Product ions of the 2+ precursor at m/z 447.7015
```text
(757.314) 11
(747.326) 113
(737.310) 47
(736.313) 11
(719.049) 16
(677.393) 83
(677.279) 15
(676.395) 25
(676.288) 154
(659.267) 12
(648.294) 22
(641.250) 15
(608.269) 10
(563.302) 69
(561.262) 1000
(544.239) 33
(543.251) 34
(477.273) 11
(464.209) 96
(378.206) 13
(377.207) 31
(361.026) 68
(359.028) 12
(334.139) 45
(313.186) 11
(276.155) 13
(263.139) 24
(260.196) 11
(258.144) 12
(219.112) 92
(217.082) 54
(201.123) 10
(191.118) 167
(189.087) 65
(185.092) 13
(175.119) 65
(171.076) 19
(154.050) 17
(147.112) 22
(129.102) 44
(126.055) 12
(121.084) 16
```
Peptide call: FADPSSDR
Confidence: confident
Elemental formula: C37H55N11O15; Mass error: +0.6 ppm; Matched intensity: 70%; From protein: Glutamine ABC transporter ATP-binding protein (APY09_03270, A0A0V8RZ97); Protein positions: 233-240; Order not shown by the fragments: S5-D7
Explained peaks: {"y1+": 175.119, "PS internal": 185.092, "a2+": 191.118, "b2+": 219.112, "b3+": 334.139, "y4+": 464.209, "y5-H2O+": 543.251, "y5-NH3+": 544.239, "y5+": 561.262, "y6-NH3+": 659.267, "y6+": 676.288, "y7+": 747.326}

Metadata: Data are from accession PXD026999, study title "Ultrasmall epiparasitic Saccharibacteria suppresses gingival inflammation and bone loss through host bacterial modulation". Sample source (organism): Schaalia odontolytica. Recorded for this sample: material: cell wall; medium: brain heart infusion (BHI) broth; time: 24 h growth; extract: mutanolysin-released cell wall proteins. Protein cleavage by trypsin. For these measurements the instrument was Orbitrap Fusion.